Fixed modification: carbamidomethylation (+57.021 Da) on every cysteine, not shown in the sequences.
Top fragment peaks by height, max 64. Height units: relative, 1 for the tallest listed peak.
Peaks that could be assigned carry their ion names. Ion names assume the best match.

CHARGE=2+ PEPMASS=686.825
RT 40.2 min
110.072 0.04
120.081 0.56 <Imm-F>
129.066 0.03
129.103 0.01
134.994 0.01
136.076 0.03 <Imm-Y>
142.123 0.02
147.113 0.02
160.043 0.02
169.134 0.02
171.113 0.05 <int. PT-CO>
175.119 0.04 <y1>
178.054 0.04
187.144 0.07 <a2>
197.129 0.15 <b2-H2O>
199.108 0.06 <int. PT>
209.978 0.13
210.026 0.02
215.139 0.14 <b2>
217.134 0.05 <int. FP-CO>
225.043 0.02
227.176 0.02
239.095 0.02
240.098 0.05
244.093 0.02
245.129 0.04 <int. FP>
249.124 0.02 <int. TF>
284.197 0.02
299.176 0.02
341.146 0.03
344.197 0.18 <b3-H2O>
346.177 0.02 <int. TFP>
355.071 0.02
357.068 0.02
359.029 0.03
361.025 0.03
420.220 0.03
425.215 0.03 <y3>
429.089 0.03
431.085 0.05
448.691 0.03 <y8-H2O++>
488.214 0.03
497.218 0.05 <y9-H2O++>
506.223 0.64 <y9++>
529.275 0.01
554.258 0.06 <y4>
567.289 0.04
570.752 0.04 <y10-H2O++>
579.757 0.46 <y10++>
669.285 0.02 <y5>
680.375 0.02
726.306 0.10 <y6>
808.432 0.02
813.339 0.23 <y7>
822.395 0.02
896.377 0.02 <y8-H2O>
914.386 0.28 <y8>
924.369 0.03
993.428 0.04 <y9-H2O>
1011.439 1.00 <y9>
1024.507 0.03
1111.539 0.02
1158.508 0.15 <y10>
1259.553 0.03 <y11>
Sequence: LTFPTSGDEYSR - high
PTMs: none; Chemical formula: C60H89N15O22; Explained intensity: 82%

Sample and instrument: This one is from Homo sapiens. The sample: strain: U2OS; material: cells; method: Q Exactive HF; fraction: F2. Proteins were subjected to digestion with trypsin. Fragment ions were generated by HCD.